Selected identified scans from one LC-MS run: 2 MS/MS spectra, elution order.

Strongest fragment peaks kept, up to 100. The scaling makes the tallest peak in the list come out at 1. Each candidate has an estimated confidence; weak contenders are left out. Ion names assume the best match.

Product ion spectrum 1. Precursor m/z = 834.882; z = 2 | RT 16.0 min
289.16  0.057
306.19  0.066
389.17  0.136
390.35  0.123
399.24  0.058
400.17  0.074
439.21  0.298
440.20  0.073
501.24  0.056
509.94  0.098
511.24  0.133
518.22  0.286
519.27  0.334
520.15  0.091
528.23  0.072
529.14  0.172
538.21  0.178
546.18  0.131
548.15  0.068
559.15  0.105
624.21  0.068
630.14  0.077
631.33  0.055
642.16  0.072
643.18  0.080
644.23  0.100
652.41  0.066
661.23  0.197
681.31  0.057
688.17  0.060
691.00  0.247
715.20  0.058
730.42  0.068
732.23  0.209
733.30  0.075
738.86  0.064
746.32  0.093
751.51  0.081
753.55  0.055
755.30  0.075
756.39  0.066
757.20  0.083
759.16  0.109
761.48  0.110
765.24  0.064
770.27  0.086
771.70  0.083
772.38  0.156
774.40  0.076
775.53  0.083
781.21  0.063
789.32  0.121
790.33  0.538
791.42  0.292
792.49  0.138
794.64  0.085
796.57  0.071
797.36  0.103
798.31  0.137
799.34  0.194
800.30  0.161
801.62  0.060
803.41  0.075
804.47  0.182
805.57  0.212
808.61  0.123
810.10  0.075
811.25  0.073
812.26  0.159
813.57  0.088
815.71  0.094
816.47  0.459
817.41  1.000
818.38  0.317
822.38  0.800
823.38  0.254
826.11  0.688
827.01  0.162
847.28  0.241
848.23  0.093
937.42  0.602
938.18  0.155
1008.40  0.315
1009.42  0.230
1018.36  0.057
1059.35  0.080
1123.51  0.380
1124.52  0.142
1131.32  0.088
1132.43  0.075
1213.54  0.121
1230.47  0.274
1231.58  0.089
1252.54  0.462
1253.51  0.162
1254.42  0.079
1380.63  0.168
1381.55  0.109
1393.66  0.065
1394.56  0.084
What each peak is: 439.21 y3 +YEK; 538.21 y4 +V; 765.24 y6 +NI; 822.38 y7 +G; 937.42 y8 +N(+0.98); 1008.40 y9 +A; 1123.51 y10 +D; 1252.54 y11 +E; 1380.63 y12 +K; 691.00 y12²⁺; 289.16 b2 +C(+57.02)Q; 546.18 b4 +KE; 661.23 b5 +D; 732.23 b6 +A; 847.28 b7 +N(+0.98); 1018.36 b9 +GN; 1131.32 b10 +I; 1230.47 b11 +V; 1393.66 b12 +Y; 399.24 b3-H2O; 400.17 b3-NH3; 528.23 b4-H2O; 529.14 b4-NH3; 643.18 b5-H2O; 644.23 b5-NH3; 715.20 b6-NH3; 1213.54 b11-NH3; 389.17 a3; 518.22 a4; 826.11 parent-H2O²⁺; 440.20 y3+i; 733.30 b6+i; 823.38 y7+i; 848.23 b7+i; 1009.42 y9+i; 1124.52 y10+i; 1132.43 b10+i; 1231.58 b11+i; 1253.51 y11+i; 1381.55 y12+i
Potential peptides:
  C(+57.02)QKEDAN(+0.98)GNIVYEK - near certain
PTMs: carbamidomethylation on C1 and deamidation on N7
Stretches of unproven order: C1-Q2, E13-K14

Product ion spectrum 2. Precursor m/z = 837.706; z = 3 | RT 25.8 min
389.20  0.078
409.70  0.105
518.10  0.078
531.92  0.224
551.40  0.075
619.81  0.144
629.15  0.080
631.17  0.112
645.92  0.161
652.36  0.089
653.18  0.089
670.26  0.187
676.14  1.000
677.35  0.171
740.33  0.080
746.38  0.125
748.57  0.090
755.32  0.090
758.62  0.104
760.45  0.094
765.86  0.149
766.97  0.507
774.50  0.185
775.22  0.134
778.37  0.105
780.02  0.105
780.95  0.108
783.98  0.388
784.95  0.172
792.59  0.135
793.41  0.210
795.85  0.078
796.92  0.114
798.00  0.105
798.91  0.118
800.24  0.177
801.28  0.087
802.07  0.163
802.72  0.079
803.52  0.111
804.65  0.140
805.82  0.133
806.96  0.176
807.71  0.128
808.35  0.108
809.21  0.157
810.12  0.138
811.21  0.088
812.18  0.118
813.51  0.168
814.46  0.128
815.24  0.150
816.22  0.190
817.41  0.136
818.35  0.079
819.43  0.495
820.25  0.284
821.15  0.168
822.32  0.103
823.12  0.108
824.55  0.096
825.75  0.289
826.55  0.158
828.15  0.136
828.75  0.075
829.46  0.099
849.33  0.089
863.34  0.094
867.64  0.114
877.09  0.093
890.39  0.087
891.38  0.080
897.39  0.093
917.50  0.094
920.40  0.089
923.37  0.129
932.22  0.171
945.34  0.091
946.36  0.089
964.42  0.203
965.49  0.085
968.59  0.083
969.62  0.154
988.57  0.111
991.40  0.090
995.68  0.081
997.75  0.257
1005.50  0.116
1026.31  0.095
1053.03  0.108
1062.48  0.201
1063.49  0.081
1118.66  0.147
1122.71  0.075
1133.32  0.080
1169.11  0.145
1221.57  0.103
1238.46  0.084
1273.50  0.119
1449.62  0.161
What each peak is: 863.34 y7; 964.42 y8 +T; 551.40 y9²⁺ +H; 1238.46 y10 +H; 619.81 y10²⁺; 755.32 y12²⁺ +RD; 783.98 y13²⁺ +G; 877.09 y15²⁺ +AN(+0.98); 997.75 y17²⁺ +IQ; 389.20 b3 +C(+57.02)DL; 518.10 b4 +E; 631.17 b5 +I; 945.34 b8 +QAN(+0.98); 1273.50 b11 +GRD; 774.50 b13²⁺ +HH; 1118.66 b19²⁺ or y19²⁺; 965.49 y8+i
Potential peptides:
  C(+57.02)DLEIQAN(+0.98)GRDHHTADLC(+57.02)QEK - near certain
PTMs: carbamidomethylation on C1, deamidation on N8 and carbamidomethylation on C18
Stretches of unproven order: C1-L3, A7-N8, R10-D11, A15-K21

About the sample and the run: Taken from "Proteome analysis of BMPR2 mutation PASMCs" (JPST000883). This one is from Mus musculus. Sample details: material: pulmonary artery smooth muscle cells; genotype: BMPR2 mutant, PERK conditional knockout; treatment: hypoxia. Proteins were digested with trypsin. The instrument used was Orbitrap Fusion ETD. Fragments were measured at unit resolution, so match them within 0.5 m/z.